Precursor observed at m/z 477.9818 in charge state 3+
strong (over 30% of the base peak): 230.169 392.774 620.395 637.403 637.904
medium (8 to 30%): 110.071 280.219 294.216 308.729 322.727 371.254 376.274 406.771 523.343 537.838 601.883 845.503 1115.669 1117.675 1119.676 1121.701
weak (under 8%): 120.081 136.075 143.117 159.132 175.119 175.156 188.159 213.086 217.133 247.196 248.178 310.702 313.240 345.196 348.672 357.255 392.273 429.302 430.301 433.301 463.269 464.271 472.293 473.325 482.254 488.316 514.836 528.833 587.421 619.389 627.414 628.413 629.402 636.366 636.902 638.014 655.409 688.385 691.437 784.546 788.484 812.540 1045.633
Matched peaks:
230.17  whole tag
620.40  y3
406.77  b4^2
376.27  y1
322.73  b2^2
845.50  y6
523.34  y2
371.25  b3^2
294.22  b1^2
784.55  a4
788.48  y5
812.54  b4
528.83  b6^2
310.70  y3^2
587.42  b1
691.44  y4
120.08  immonium F
Potential peptides:
* (tmt)-K(tmt)GPAPFK(tmt): 0.99
Modifications: a TMT 6/10/11-plex tag on the N-terminus, a TMT 6/10/11-plex tag on K1 and a TMT 6/10/11-plex tag on K7; Calculated mass: 1430.9218 Da; Error: +1.2 ppm; Explained intensity: 39%; Bond coverage: 6 of 6; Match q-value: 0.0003; Protein match: Tankyrase 1 binding protein 1 (TNKS1BP1, A0A8V1A0V8); Location: 177-183; Taxon: Gallus gallus; Precursor neutral mass: 1430.924 Da; Order taken from the database: none

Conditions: The sample was sourced from Gallus gallus. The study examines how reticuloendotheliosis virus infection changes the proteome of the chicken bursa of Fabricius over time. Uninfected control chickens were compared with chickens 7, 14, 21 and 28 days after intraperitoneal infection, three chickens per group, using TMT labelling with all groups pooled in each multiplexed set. Sample details: strain: specific-pathogen-free chicken; material: bursa of Fabricius; fraction: 8. The digestion used trypsin. The measurements used Q Exactive Plus as the mass spectrometer and HCD for fragmentation.